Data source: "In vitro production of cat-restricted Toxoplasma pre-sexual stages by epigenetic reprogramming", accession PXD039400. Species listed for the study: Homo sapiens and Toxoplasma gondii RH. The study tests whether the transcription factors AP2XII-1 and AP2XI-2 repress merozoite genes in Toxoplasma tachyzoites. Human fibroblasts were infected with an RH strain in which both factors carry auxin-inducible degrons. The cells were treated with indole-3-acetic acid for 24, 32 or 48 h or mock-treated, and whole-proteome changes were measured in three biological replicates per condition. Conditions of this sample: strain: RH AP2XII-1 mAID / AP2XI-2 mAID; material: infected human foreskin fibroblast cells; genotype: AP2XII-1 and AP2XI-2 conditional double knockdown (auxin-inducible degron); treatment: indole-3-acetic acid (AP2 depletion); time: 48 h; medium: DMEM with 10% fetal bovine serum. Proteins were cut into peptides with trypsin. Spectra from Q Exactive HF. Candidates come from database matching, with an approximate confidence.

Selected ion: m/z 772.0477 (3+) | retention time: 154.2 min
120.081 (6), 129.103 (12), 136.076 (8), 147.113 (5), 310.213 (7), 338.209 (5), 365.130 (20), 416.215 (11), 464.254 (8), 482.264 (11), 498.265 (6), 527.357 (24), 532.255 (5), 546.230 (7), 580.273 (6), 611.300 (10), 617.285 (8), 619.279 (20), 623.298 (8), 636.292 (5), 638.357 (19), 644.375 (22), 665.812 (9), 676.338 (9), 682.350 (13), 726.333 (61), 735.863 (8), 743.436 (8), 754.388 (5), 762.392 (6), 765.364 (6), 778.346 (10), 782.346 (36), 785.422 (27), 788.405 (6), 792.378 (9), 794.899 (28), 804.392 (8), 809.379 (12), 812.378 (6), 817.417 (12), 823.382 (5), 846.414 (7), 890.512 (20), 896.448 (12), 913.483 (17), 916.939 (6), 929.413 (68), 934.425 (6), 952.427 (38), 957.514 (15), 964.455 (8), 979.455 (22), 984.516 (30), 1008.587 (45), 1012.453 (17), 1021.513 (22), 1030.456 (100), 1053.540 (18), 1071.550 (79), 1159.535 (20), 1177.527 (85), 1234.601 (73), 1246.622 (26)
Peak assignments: 147.113: y1; 638.357: y5; 785.422: y6; 913.483: y7; 984.516: y8; 1071.550: y9; 1234.601: y10; 794.899: y13^2+; 916.939: y15^2+; 482.264: b4; 611.300: b5; 726.333: b6; 823.382: b7; 952.427: b8; 665.812: b11^2+; 765.364: b13^2+; 129.103: y1-18; 896.448: y7-17; 1053.540: y9-18; 464.254: b4-18; 934.425: b8-18; 532.255: b9-17^2+; 120.081: imm F; 136.076: imm Y
Best candidate: [Gln->pyro-Glu]-QLKEEDPEKYSAQFSQYIK
Probability: 0.99
Mods: cyclisation to pyroglutamate on the N-terminus
Mass error: +2.1 ppm
Explained intensity: 40%
Bond coverage: 12 of 18
Taxon: Toxoplasma gondii
Precursor neutral mass: 2313.121 Da